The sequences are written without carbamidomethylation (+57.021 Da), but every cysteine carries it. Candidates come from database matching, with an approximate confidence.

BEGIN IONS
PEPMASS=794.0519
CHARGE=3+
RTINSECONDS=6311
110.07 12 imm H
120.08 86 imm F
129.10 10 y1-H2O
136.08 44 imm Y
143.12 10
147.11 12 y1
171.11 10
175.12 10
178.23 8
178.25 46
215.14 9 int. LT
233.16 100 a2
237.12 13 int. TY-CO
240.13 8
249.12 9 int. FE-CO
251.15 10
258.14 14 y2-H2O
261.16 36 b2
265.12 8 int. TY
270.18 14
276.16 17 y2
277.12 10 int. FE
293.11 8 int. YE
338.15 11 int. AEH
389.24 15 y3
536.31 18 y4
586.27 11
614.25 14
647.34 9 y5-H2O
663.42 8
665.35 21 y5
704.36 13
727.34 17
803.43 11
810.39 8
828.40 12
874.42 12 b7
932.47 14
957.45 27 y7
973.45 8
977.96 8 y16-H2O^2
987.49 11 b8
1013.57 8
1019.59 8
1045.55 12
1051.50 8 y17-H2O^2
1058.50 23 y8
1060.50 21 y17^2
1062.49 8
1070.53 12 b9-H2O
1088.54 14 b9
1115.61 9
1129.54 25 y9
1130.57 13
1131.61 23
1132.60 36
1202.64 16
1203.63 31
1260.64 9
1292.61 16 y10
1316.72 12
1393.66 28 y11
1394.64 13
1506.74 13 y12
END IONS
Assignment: LFFEAEHLTYATYEEFLEK (confidence 99%)
Mods: none
Formula: C114H158N22O34
Intensity explained: 61%
Bonds covered: 12 of 18
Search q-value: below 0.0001
Neutral mass: 2379.134 Da
Another precursor seems to contribute: LHSIIVVAEGVGSALEVSEEIAR, 3+, precursor 793.43. Ions: 175.12 is y1, 251.15 is b2, 663.42 is b6, 704.36 is y6, 803.43 is y7, 932.47 is y8, 1019.59 is b10, 1260.64 is y12

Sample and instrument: The sample analysed here came from Moorella thermoacetica ATCC 39073. Recorded for this sample: strain: ATCC 39073. Proteolysis: trypsin. MS2 spectra: HCD, acquired on Orbitrap Fusion Lumos.